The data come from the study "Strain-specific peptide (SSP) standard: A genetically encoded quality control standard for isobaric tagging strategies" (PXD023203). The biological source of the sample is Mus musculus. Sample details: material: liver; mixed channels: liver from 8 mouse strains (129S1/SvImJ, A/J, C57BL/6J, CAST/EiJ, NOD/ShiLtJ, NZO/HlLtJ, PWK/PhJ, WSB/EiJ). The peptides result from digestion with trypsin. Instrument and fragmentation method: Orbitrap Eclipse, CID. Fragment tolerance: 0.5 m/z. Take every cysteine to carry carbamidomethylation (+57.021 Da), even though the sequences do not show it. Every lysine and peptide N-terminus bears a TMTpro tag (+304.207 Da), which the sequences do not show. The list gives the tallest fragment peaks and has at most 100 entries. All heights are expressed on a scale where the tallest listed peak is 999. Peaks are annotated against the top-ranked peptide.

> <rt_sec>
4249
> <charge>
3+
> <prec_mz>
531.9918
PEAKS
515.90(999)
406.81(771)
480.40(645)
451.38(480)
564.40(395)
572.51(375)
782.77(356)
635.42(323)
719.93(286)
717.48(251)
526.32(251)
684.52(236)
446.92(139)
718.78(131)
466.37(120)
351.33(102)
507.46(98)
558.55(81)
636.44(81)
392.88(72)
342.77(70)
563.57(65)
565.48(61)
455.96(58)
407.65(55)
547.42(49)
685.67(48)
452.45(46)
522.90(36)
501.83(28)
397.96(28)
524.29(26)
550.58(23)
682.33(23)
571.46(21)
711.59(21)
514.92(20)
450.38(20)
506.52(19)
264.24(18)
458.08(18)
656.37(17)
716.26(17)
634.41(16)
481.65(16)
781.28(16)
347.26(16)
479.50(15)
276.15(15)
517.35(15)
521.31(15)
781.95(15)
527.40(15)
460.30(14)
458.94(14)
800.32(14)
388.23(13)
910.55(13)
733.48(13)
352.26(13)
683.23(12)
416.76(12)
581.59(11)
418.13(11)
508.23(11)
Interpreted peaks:
m/z 451.38: y1 +K
m/z 564.40: y2 +L
m/z 635.42: y3 +A
m/z 782.77: y4 +F
m/z 455.96: y5++ +Q
m/z 524.29: y6++ +H
m/z 684.52: b3 +LEH
m/z 342.77: b3++
m/z 406.81: b4++ +Q
m/z 480.40: b5++ +F
m/z 515.90: b6++ +A
m/z 572.51: b7++ +L
m/z 397.96: b4-H2O++
m/z 526.32: p-H2O+++
m/z 452.45: y1 M+1
m/z 565.48: y2 M+1
m/z 636.44: y3 M+1
m/z 685.67: b3 M+1
Potential peptides:
#1 LEHQFALK (99%)
Modified residues: only the fixed ones
Formula: C62[13C]14H122N14[15N]4O18
Bonds covered: 6 of 7
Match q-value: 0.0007
Source protein: Lysosomal alpha-mannosidase (Man2b1, O09159)
Location: 918-925
Species: Mus musculus
Precursor neutral mass: 1592.954 Da
Order not shown by the fragments: L1-E2